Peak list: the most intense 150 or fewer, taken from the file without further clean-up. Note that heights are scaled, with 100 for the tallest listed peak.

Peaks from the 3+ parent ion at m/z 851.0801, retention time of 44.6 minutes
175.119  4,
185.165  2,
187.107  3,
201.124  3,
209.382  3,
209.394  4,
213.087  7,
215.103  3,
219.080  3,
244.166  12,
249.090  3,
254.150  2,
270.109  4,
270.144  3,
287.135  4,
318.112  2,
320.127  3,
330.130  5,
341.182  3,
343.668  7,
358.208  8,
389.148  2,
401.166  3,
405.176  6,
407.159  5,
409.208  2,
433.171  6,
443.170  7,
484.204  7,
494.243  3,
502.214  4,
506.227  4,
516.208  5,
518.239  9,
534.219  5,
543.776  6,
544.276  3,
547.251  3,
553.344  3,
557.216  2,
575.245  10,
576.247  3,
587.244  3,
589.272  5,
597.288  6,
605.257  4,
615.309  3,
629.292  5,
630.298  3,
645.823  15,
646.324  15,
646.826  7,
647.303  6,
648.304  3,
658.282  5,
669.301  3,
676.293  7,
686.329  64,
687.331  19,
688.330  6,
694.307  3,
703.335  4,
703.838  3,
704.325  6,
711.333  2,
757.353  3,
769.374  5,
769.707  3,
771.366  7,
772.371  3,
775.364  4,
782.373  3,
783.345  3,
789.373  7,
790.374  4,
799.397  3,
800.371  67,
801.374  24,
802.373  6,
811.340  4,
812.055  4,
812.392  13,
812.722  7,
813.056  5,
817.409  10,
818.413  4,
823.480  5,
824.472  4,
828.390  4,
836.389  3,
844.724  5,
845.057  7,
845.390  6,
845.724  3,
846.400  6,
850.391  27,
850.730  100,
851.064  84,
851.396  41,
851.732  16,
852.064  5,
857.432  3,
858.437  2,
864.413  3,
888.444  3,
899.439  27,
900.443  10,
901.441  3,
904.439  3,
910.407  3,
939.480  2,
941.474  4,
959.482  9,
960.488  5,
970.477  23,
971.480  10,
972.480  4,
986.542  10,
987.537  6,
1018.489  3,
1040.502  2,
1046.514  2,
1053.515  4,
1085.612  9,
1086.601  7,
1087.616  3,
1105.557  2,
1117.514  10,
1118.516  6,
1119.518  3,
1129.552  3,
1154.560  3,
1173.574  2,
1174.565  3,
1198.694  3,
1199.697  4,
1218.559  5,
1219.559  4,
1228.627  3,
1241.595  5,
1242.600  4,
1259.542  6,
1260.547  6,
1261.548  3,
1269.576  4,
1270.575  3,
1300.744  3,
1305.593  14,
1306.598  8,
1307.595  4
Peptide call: AAPDGYTIGISTVSTM(+15.99)AVNPAC(+57.02)NPK [very high]
PTMs: oxidation on M16 and carbamidomethylation on C22; Explained intensity: 45%; Protein match: Probable extra-cytoplasmic solute receptor (H16_A0592, Q0KE31); Protein positions: 80-104
Peak labels: 187.107 -> internal VS, 201.124 -> internal IS, 213.087 -> internal PD, 219.080 -> internal M(+15.99)A, 244.166 -> y2, 249.090 -> internal TM(+15.99), 270.109 -> internal PDG, 320.127 -> internal TM(+15.99)A, 341.182 -> y3-NH3, 343.668 -> y6^2, 358.208 -> y3, 407.159 -> internal STM(+15.99)A, 433.171 -> internal PDGY, 443.170 -> internal NPAC(+57.02), 518.239 -> y4, 534.219 -> internal PDGYT, 547.251 -> a6, 575.245 -> b6, 576.247 -> b6+i, 589.272 -> y5, 647.303 -> internal PDGYTI, 648.304 -> internal PDGYTI+i, 658.282 -> b7-H2O, 669.301 -> y6-NH3, 676.293 -> b7, 686.329 -> y6, 687.331 -> y6+i, 688.330 -> y6+2i, 771.366 -> b8-H2O, 772.371 -> b8-H2O+i, 783.345 -> y7-NH3, 789.373 -> b8, 790.374 -> b8+i, 800.371 -> y7, 801.374 -> y7+i, 802.373 -> y7+2i, 828.390 -> b9-H2O, 899.439 -> y8, 900.443 -> y8+i, 901.441 -> y8+2i, 941.474 -> b10-H2O, 959.482 -> b10, 960.488 -> b10+i, 970.477 -> y9, 971.480 -> y9+i, 972.480 -> y9+2i, 1046.514 -> b11, 1053.515 -> y10-CH4SO, 1117.514 -> y10, 1118.516 -> y10+i, 1119.518 -> y10+2i, 1129.552 -> b12-H2O, 1154.560 -> y11-CH4SO, 1218.559 -> y11, 1219.559 -> y11+i, 1228.627 -> b13-H2O, 1241.595 -> y12-CH4SO, 1242.600 -> y12-CH4SO+i, 1305.593 -> y12, 1306.598 -> y12+i, 1307.595 -> y12+2i
Probably co-isolated: DVDATIVYGVNHGVLK, 2+, precursor 850.46. Ions: 215.103 -> b2, 330.130 -> b3, 401.166 -> b4, 502.214 -> b5, 553.344 -> y5, 823.480 -> y8, 986.542 -> y9, 1085.612 -> y10, 1198.694 -> y11

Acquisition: The sample was sourced from Cupriavidus necator H16. Recorded for this sample: strain: H16 (DSM 428); genome: GCA_000009285.2; material: whole cells; setting: chemostat steady state; medium: minimal medium, ammonium limitation (fructose carbon source); dilution rate: 0.20 per hour. Protein digestion was performed with trypsin. MS2 spectra: HCD, acquired on Q Exactive HF.